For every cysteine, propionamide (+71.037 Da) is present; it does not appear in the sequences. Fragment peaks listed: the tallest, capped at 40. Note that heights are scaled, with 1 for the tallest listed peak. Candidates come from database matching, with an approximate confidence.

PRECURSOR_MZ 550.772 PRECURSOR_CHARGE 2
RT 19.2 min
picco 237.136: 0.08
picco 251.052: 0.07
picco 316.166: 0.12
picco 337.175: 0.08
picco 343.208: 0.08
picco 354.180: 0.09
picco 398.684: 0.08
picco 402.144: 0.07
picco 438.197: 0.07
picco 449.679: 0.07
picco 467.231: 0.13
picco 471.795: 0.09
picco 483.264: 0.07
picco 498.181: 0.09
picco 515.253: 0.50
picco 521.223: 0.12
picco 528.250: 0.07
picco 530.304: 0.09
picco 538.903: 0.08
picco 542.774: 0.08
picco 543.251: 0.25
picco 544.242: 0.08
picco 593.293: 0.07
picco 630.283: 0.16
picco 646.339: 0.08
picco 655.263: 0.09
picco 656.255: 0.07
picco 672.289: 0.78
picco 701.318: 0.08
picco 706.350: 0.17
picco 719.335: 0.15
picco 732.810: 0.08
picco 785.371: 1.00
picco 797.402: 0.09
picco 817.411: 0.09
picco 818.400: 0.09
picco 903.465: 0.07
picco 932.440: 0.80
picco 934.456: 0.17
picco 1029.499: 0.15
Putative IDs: {"APFIECHGR": "99%"}
Observed mass: 1099.529 Da
Cleavage: one end was not made by the enzyme
Order not shown by the fragments: C6-R9
Labelled peaks:
picco 237.136: 0.08 ?
picco 251.052: 0.07 ?
picco 316.166: 0.12 b3
picco 337.175: 0.08 ?
picco 343.208: 0.08 ?
picco 354.180: 0.09 ?
picco 398.684: 0.08 ?
picco 402.144: 0.07 ?
picco 438.197: 0.07 ?
picco 449.679: 0.07 ?
picco 467.231: 0.13 ?
picco 471.795: 0.09 ?
picco 483.264: 0.07 ?
picco 498.181: 0.09 int(ECHG)
picco 515.253: 0.50 y8++
picco 521.223: 0.12 ?
picco 528.250: 0.07 ?
picco 530.304: 0.09 ?
picco 538.903: 0.08 ?
picco 542.774: 0.08 ?
picco 543.251: 0.25 y4
picco 544.242: 0.08 ?
picco 593.293: 0.07 ?
picco 630.283: 0.16 ?
picco 646.339: 0.08 ?
picco 655.263: 0.09 y5-NH3
picco 656.255: 0.07 ?
picco 672.289: 0.78 y5
picco 701.318: 0.08 ?
picco 706.350: 0.17 ?
picco 719.335: 0.15 ?
picco 732.810: 0.08 ?
picco 785.371: 1.00 y6
picco 797.402: 0.09 ?
picco 817.411: 0.09 ?
picco 818.400: 0.09 ?
picco 903.465: 0.07 ?
picco 932.440: 0.80 y7
picco 934.456: 0.17 ?
picco 1029.499: 0.15 y8

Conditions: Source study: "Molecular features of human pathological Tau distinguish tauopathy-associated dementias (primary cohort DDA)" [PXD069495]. The biological source of the sample is Homo sapiens. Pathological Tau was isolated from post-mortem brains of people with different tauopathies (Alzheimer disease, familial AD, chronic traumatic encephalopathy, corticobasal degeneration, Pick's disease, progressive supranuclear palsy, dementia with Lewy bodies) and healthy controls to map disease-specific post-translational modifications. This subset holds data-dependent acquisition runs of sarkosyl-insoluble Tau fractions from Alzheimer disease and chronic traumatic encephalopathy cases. Conditions of this sample: material: cerebral cortex; clinical group: Alzheimer disease; extract: sarkosyl-insoluble fraction. Enzyme used for proteolysis: trypsin. Spectra from timsTOF Pro.